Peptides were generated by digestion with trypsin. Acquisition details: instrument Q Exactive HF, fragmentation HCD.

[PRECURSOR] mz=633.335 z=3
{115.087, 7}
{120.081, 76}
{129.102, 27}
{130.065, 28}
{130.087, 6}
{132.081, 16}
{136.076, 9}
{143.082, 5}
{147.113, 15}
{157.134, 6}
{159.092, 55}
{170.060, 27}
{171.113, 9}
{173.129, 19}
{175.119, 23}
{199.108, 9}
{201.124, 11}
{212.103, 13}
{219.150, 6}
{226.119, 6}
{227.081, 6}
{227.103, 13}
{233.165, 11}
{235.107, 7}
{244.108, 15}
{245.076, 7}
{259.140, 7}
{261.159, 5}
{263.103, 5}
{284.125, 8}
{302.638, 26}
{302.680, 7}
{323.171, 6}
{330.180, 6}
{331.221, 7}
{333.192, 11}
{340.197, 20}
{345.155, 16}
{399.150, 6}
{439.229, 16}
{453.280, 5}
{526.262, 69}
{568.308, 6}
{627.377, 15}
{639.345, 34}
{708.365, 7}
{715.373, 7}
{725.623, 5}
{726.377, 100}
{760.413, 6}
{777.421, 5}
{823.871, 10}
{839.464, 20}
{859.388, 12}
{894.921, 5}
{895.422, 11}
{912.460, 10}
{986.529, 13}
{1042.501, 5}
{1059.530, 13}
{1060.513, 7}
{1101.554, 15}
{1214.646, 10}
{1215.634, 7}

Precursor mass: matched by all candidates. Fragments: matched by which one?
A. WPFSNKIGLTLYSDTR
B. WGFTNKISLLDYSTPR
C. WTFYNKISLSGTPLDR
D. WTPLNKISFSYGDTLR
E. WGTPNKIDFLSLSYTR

WGTPNKIDFLSLSYTR, candidate E.

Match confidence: high
Peak labels: F immonium = 120.081, Y immonium = 136.076, W immonium = 159.092, internal-TP-CO = 171.113, internal-LS-CO = 173.129, y1 = 175.119, internal-TP = 199.108, internal-LS = 201.124, internal-PN = 212.103, internal-FL-CO = 233.165, internal-DF-CO = 235.107, b2 = 244.108, y2-NH3 = 259.140, internal-FL = 261.159, internal-DF = 263.103, internal-PNK = 340.197, b3 = 345.155, y3 = 439.229, internal-PNKI = 453.280, y4 = 526.262, internal-PNKID = 568.308, y5 = 639.345, y6-H2O = 708.365, internal-PNKIDF = 715.373, y6 = 726.377, y13^2+ = 777.421, y7 = 839.464, b8-NH3 = 895.422, b8 = 912.460, y8 = 986.529, b9-NH3 = 1042.501, b9 = 1059.530, y9 = 1101.554, y10 = 1214.646